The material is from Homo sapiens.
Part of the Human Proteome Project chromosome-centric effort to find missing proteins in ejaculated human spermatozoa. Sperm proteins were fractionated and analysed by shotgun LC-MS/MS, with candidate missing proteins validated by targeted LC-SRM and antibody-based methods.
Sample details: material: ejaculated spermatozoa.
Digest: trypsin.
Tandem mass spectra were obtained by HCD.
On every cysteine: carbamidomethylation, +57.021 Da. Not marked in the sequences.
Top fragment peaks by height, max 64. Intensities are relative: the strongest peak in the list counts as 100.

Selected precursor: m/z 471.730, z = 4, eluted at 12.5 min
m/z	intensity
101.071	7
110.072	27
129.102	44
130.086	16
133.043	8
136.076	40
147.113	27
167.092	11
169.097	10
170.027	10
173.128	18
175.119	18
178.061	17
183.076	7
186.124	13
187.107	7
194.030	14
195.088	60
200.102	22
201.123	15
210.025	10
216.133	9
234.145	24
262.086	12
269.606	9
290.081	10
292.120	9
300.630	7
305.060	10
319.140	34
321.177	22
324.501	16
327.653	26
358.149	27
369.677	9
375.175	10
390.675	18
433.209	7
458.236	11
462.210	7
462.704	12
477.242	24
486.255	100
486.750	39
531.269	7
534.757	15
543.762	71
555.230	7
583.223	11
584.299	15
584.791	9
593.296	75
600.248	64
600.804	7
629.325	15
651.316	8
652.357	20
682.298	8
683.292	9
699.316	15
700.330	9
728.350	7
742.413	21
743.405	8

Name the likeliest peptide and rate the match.
#1 GHYQNVVDVREEHSSK (99%)

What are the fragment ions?
147.113,y1
234.145,y2
321.177,y3
458.236,y4
324.501,y8+++
543.762,y9++
593.296,y10++
195.088,b2
358.149,b3
600.248,b5
300.630,b5++
699.316,b6
584.791,b10++
129.102,y1-H2O
130.086,y1-NH3
216.133,y2-H2O
477.242,y8-H2O++
534.757,y9-H2O++
583.223,b5-NH3
292.120,b5-NH3++
682.298,b6-NH3
167.092,a2
101.071,immonium Q
110.072,immonium H
136.076,immonium Y

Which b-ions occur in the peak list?
b2, b3, b5, b6 and b10.

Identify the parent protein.
Semenogelin-2 (SEMG2, Q02383), residues 218 to 233.

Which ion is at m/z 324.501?
The ion y8+++ accounts for m/z 324.501: the last 8 residues (VREEHSSK), charge 3+.

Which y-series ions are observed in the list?
y1, y2, y3, y4, y8, y9 and y10.